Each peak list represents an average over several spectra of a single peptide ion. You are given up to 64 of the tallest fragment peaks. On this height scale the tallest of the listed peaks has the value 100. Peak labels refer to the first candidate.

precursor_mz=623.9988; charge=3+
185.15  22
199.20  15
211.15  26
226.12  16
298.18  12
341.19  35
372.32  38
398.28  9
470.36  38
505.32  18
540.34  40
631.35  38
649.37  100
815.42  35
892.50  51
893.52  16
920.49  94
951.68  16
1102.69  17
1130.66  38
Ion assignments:
372.32 → y3 +PQK
540.34 → y5 +AP
505.32 → b4
649.37 → b6 +GS
920.49 → b9 +PSS
1130.66 → b11 +PL
631.35 → b6-H2O
815.42 → b8-H2O
Top candidate: RNAYGSPSSPLLSAPPQK
Conf.: 90%
Modified residues: none
Theoretical neutral mass: 1868.9745 Da
Bond coverage: 6 of 17
Stretches of unproven order: R1-Y4, G5-S6, P7-S9, P10-L11, L12-S13, A14-P15, P16-K18

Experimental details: The sample is from Zea mays. Peptide fragmentation: HCD. Fragment m/z values are accurate only to about 0.5.